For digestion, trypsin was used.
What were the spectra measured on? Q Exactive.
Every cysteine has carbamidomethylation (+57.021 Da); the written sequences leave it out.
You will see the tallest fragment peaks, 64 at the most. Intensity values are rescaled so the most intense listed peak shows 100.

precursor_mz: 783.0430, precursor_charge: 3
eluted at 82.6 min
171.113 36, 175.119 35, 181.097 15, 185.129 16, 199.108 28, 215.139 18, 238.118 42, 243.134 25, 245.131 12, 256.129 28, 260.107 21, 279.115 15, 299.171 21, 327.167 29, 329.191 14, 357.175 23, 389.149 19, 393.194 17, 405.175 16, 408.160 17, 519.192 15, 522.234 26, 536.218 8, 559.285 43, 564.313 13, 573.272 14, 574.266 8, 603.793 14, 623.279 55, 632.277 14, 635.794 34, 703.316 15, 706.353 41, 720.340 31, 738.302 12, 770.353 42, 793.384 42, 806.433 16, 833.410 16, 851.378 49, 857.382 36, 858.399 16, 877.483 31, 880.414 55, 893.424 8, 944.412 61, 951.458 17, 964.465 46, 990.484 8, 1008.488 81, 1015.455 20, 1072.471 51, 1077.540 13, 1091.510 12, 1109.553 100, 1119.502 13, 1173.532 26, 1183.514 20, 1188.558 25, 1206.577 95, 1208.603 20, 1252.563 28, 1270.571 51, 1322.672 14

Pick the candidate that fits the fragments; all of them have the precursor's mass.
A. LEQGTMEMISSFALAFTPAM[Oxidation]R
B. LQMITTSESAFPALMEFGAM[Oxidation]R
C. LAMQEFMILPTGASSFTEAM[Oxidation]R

Candidate C. Totals of matched b and y ions: 3 for A, 2 for B and 18 for C.

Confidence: 0.99
Peak labels:
1206.58: y(12)-64
944.41: y(8)
880.41: y(8)-64
623.28: y(5)
1270.57: y(12)
1072.47: y(10)
851.38: b(7)
964.47: b(8)
559.29: y(5)-64
238.12: int PTG-18
770.35: y(6)
793.38: y(7)-64
706.35: y(6)-64
857.38: y(7)
175.12: y(1)
635.79: y(12)^2
720.34: b(6)
327.17: int PTGA
1252.56: y(12)-18
256.13: int PTG
1173.53: y(11)
522.23: y(4)
1015.46: y(9)
389.15: int MQE
951.46: y(9)-64
393.19: y(3)
408.16: int EFM
405.18: int QEF
185.13: b(2)
703.32: b(6)-17
603.79: y(12)-64^2
329.19: y(3)-64
573.27: b(5)
1077.54: b(9)
536.22: int MQEF